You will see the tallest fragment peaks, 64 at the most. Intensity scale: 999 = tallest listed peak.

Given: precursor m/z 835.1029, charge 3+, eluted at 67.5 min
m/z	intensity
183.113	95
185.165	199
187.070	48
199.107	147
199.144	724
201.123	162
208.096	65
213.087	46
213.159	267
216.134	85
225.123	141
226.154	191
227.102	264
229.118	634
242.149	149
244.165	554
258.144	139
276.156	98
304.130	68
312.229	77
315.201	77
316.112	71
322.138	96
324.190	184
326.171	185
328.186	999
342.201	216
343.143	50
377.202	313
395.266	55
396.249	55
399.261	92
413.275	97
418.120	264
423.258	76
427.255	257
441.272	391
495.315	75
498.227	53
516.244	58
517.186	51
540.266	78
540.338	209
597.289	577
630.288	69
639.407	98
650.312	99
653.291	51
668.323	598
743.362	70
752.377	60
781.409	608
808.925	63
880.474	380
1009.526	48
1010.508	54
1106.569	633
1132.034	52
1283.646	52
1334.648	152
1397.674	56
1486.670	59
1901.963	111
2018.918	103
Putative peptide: VVEVLVEGESKNNPEVLAGYTEK (99%)
Molecular formula: C110H179N27O39
Precursor error: +0.6 ppm
Bonds covered: 15 of 22
Protein's organism: Priestia megaterium
Neutral mass: 2502.287 Da
Peak labels: 185.165 is internal VL-CO; 187.070 is internal EG; 199.107 is internal PE-CO; 199.144 is b2; 201.123 is internal VE-CO; 213.159 is internal VL; 216.134 is internal SK; 227.102 is internal PE; 229.118 is internal VE; 242.149 is internal LAG; 258.144 is y2-H2O; 276.156 is y2; 304.130 is internal GYT-H2O; 312.229 is internal VLV; 316.112 is internal EGE; 322.138 is internal GYT; 324.190 is internal EVL-H2O; 326.171 is internal PEV; 328.186 is b3; 342.201 is internal EVL; 377.202 is y3; 399.261 is a4; 427.255 is b4; 441.272 is internal VEVL; 540.266 is y4; 540.338 is b5; 597.289 is y5; 639.407 is b6; 650.312 is y6-H2O; 668.323 is y6; 781.409 is y7; 880.474 is y8; 1009.526 is y9; 1106.569 is y10; 1334.648 is y12

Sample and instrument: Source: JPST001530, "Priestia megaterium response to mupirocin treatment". Derived from Priestia megaterium NBRC 15308 = ATCC 14581. Sample details: strain: NBRC 15308 (ATCC 14581). Proteins were cut into peptides with trypsin. Mass spectrometer: Q Exactive.